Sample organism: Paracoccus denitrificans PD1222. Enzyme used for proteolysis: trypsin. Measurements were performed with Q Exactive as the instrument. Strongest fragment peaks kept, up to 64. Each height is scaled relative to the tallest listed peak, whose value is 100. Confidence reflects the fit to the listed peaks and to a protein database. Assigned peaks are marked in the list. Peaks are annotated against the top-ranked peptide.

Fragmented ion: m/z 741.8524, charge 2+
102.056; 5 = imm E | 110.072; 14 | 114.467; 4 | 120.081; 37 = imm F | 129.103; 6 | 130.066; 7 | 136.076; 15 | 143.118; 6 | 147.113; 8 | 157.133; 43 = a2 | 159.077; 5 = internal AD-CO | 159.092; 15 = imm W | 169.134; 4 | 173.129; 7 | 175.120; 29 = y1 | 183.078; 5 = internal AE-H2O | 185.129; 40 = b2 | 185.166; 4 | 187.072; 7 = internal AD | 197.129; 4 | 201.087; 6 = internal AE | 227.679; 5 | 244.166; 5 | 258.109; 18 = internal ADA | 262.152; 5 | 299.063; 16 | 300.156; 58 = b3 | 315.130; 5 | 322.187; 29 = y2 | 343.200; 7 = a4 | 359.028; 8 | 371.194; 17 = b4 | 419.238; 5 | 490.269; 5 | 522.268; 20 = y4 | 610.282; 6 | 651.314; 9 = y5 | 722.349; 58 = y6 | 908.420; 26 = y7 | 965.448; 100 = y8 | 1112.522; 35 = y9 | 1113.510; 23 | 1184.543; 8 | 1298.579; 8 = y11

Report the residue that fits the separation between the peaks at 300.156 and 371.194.
The interval measures 71.038 and matches alanine (A), residue mass 71.037.

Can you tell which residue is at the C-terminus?
R = arginine.

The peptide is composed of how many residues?
13 amino acid residues.

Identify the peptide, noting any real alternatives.
LADAFGWAEAEFR (prob. 0.99)

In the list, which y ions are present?
y1, y2, y4, y5, y6, y7, y8, y9 and y11.

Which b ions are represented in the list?
b2, b3 and b4.

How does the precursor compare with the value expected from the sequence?
A theoretical m/z of 741.8542 puts the error at -2.5 ppm.

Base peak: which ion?
m/z 965.448 is labelled y8, which refers to the last 8 residues (GWAEAEFR), charge 1+.